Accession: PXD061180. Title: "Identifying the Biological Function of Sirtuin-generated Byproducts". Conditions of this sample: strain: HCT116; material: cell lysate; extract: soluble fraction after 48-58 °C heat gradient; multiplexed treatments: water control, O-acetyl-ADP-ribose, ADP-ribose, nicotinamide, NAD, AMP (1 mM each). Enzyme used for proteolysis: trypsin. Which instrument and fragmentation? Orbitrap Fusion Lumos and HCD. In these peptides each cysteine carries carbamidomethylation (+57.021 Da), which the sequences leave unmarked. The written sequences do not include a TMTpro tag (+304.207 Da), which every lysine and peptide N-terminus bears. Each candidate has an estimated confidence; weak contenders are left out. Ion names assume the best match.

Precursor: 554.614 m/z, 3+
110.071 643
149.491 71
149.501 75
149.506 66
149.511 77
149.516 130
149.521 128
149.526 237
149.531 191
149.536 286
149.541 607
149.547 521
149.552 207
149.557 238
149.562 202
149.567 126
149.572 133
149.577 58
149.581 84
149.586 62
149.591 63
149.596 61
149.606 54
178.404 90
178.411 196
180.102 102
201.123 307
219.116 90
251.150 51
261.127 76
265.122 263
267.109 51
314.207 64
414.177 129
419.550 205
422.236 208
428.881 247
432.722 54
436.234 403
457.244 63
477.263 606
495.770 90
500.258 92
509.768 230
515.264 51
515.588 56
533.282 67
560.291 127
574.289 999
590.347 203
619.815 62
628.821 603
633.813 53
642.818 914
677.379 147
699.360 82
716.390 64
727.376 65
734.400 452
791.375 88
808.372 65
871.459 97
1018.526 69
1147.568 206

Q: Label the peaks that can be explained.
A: 265.122 y2 +M[+15.9949]V, 515.264 y4 +HL, 791.375 y6 +FE, 477.263 b2 +GD, 590.347 b3 +L, 677.379 b4 +S, 734.400 b5 +G, 871.459 b6 +H, 436.234 b6^2, 1018.526 b7 +F, 509.768 b7^2, 1147.568 b8 +E, 574.289 b8^2, 642.818 b9^2 +H, 699.360 b10^2 +L, 201.123 y2-64, 314.207 y3-64, 727.376 y6-64, 716.390 b5-18, 633.813 b9-18^2, 533.282 prec-64^3, 251.150 internal HL, 261.127 internal LM[+15.9949], 267.109 internal EH, 414.177 internal HFE, 110.071 Imm-H

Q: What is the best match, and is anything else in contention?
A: GDLSGHFEHLM[+15.9949]V 99%

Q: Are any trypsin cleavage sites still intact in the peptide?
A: No missed sites.

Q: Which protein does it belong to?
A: Annexin A3 (ANXA3, P12429), residues 74 to 85.